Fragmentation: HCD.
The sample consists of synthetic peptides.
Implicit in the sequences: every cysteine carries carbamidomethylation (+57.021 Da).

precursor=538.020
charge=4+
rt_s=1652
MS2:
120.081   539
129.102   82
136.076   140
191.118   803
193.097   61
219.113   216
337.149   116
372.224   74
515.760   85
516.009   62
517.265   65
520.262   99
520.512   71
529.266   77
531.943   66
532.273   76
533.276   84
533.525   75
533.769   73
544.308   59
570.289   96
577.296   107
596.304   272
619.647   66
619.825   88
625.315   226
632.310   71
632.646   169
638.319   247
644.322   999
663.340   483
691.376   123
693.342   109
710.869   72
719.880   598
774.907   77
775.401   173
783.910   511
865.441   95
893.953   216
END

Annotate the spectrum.
570.289 (y9++) | 619.825 (y10++) | 663.340 (y11++) | 719.880 (y12++) | 783.910 (y13++) | 865.441 (y14++) | 577.296 (y14+++) | 893.953 (y15++) | 596.304 (y15+++) | 644.322 (y17+++) | 693.342 (y18+++) | 520.262 (y18++++) | 219.113 (b2) | 129.102 (y1-H2O) | 710.869 (y12-H2O++) | 774.907 (y13-H2O++) | 775.401 (y13-NH3++) | 191.118 (a2) | 533.769 (precursor-NH3++++) | 120.081 (immonium F) | 136.076 (immonium Y) | 520.512 (y18++++ isotope)

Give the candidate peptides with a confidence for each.
1. AFGSGYQLSVHQRFHTGEK: 99%